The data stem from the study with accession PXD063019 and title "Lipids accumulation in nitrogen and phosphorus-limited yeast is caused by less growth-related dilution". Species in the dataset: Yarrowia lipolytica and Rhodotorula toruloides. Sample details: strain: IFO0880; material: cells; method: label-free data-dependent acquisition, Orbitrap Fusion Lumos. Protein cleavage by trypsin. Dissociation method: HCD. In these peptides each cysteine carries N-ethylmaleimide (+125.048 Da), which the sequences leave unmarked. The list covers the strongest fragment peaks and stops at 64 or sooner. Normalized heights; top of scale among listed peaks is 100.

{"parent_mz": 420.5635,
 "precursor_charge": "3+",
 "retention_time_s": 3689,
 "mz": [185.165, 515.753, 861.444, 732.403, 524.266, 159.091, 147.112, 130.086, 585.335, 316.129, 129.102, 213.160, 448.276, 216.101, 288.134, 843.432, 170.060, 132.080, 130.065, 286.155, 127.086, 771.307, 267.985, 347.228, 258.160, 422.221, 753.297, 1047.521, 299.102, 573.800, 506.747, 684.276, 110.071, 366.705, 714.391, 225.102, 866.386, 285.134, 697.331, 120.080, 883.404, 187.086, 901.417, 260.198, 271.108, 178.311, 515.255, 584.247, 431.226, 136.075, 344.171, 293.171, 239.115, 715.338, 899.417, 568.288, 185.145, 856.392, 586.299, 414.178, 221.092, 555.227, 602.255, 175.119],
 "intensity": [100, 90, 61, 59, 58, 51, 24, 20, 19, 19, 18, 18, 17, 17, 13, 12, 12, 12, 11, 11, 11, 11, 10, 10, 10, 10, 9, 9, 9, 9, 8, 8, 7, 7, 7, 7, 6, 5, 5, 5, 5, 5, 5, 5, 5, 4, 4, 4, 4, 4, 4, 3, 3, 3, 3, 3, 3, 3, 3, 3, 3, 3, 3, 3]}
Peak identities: 147.112 [y1 +K]; 260.198 [y2 +L]; 347.228 [y3 +S]; 448.276 [y4 +T]; 585.335 [y5 +H]; 293.171 [y5^2+]; 732.403 [y6 +F]; 366.705 [y6^2+]; 861.444 [y7 +E]; 431.226 [y7^2+]; 1047.521 [y8 +W]; 524.266 [y8^2+]; 573.800 [y9^2+ +V]; 213.160 [b2 +LV]; 129.102 [y1-H2O]; 130.086 [y1-NH3]; 714.391 [y6-H2O]; 843.432 [y7-H2O]; 422.221 [y7-H2O^2+]; 515.255 [y8-H2O^2+]; 515.753 [y8-NH3^2+]; 185.165 [a2]; 239.115 [int HT]; 258.160 [int VW-CO]; 285.134 [int FH]; 286.155 [int VW]; 288.134 [int WE-CO]; 316.129 [int WE]; 414.178 [int EFH]; 110.071 [imm. H]; 120.080 [imm. F]; 159.091 [imm. W]
Best hit: LVWEFHTSLK
Estimated confidence: 0.99
Modifications: none
Formula: C61H90N14O15
Bonds covered: 9 of 9
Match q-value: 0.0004
Precursor neutral mass: 1258.669 Da